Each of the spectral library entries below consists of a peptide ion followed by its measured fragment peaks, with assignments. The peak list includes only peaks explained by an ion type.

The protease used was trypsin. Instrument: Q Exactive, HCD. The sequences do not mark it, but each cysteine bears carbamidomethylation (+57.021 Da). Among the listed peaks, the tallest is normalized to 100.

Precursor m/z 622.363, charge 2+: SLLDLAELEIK
173.129 <100%> "a2"
201.123 <54%> "b2"
229.118 <27%> "LD internal"
260.198 <9%> "y2"
314.171 <8%> "LAE internal"
342.201 <23%> "LLD internal"
502.322 <9%> "y4"
631.363 <9%> "y5"
702.400 <18%> "y6"
815.486 <24%> "y7"
930.512 <38%> "y8"
1043.591 <23%> "y9"
Probability: 99%